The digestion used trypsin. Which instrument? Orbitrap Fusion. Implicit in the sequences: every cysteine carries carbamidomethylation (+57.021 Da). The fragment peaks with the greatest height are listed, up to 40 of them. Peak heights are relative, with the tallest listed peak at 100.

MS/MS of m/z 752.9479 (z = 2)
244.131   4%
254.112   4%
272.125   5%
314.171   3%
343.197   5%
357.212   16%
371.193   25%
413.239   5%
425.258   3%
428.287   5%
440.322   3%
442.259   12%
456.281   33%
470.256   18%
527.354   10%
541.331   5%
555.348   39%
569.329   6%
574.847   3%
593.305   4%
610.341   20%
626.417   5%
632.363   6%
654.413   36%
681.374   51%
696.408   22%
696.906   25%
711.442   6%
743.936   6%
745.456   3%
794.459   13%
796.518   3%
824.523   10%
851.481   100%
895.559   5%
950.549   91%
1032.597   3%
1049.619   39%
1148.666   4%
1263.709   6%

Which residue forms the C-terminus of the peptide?
That is arginine (R).

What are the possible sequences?
IKDVVVGIAGQHIR - 0.99

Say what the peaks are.
314.171	int(DVV)
343.197	int(KDV)
357.212	b3
413.239	int(DVVV)
425.258	y3
428.287	a4
456.281	b4
527.354	a5
555.348	b5
574.847	y11++
610.341	y5
632.363	y12++
654.413	b6
681.374	y6
696.408	y13++
696.906	y13++ M+1
711.442	b7
794.459	y7
824.523	b8
851.481	y8
895.559	b9
950.549	y9
1032.597	y10-NH3
1049.619	y10
1263.709	y12

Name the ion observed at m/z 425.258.
Ion: y3. m/z: 425.258. Corresponds to the last 3 residues (HIR), charge 1+.

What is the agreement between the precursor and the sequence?
Using the theoretical m/z of 752.9515, one obtains an error of -4.8 ppm.

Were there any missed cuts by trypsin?
After K2; 1 in total.